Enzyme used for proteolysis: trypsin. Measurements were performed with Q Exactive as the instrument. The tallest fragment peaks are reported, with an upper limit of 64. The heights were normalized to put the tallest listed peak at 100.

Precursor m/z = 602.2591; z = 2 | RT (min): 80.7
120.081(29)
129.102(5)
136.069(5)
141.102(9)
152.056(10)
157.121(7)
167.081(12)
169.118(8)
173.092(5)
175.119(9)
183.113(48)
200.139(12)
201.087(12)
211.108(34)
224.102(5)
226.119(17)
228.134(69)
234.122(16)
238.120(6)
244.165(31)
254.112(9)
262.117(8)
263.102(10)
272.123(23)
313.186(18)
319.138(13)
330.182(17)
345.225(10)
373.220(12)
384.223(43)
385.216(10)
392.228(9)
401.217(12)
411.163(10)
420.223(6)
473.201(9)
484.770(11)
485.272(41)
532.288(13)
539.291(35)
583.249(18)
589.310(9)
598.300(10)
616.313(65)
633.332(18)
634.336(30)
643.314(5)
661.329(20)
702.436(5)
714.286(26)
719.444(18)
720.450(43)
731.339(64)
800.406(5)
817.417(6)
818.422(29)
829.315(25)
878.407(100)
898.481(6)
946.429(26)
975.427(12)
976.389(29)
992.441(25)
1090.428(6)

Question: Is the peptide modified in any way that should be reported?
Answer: Yes, it has phosphorylation on S8.

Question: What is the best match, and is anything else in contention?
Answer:
* LNFDMTAS(ph)PK, probability 99%

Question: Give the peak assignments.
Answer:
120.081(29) Imm-F
129.102(5) y1-H2O
136.069(5) none
141.102(9) none
152.056(10) none
157.121(7) none
167.081(12) none
169.118(8) none
173.092(5) int(TA)
175.119(9) none
183.113(48) none
200.139(12) a2
201.087(12) none
211.108(34) b2-NH3
224.102(5) none
226.119(17) none
228.134(69) b2
234.122(16) int(NF-CO)
238.120(6) none
244.165(31) y2
254.112(9) none
262.117(8) int(NF)
263.102(10) int(FD)
272.123(23) none
313.186(18) y3-H3PO4
319.138(13) none
330.182(17) none
345.225(10) none
373.220(12) none
384.223(43) y4-H3PO4
385.216(10) none
392.228(9) none
401.217(12) none
411.163(10) y3
420.223(6) none
473.201(9) b4-NH3
484.770(11) none
485.272(41) y5-H3PO4
532.288(13) none
539.291(35) none
583.249(18) y5
589.310(9) none
598.300(10) none
616.313(65) y6-H3PO4
633.332(18) none
634.336(30) none
643.314(5) none
661.329(20) none
702.436(5) none
714.286(26) y6
719.444(18) none
720.450(43) none
731.339(64) y7-H3PO4
800.406(5) none
817.417(6) none
818.422(29) none
829.315(25) y7
878.407(100) y8-H3PO4
898.481(6) none
946.429(26) none
975.427(12) none
976.389(29) y8
992.441(25) y9-H3PO4
1090.428(6) y9

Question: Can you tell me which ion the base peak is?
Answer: The peak at m/z 878.407 is the ion y8-H3PO4, which here means the last 8 residues (FDMTASPK), charge 1+ after loss of phosphoric acid.

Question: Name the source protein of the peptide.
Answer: MYND-type zinc finger-containing chromatin reader ZMYND8 (ZMYND8, Q9ULU4), residues 399 to 408.

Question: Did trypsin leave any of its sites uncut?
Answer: The peptide contains none.